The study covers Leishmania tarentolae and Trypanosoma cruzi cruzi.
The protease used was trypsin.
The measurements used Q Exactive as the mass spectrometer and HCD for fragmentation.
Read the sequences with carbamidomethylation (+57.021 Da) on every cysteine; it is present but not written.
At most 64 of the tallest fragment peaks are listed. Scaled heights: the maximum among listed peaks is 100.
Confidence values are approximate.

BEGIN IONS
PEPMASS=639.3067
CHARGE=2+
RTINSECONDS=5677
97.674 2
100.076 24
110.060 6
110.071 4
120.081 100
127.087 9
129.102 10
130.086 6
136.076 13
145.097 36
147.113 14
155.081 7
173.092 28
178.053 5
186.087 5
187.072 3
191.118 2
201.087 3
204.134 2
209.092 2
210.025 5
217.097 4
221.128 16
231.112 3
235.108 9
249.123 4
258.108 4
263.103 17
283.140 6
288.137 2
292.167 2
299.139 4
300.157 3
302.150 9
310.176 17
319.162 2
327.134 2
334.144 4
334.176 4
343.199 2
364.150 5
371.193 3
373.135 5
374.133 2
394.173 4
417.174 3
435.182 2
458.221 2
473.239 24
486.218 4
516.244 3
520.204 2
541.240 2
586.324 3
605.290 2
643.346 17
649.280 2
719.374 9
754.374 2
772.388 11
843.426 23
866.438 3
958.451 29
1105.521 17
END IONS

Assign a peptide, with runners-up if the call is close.
- ATFDAEGIYYK: 99%

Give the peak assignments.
{"y1": 147.11, "y2": 310.18, "y3": 473.24, "y4": 586.32, "y5": 643.35, "y6": 772.39, "y7": 843.43, "y8": 958.45, "y9": 1105.52, "b2": 173.09, "y1-H2O": 129.10, "y1-NH3": 130.09, "y6-H2O": 754.37, "b2-H2O": 155.08, "b3-H2O": 302.15, "b4-H2O": 417.17, "a2": 145.10, "a3": 292.17, "int. DA": 187.07, "int. AE": 201.09, "int. TF-CO": 221.13, "int. TF-H2O": 231.11, "int. FD-CO": 235.11, "int. TF": 249.12, "int. AEG": 258.11, "int. FD": 263.10, "int. YY-CO": 299.14, "int. EGI": 300.16, "int. YY": 327.13, "int. GIY": 334.18, "int. TFD": 364.15, "int. AEGI": 371.19, "int. DAEG": 373.14, "F immonium": 120.08, "Y immonium": 136.08}

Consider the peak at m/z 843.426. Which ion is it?
You are looking at y7 at m/z 843.426, which corresponds to the last 7 residues (AEGIYYK), charge 1+.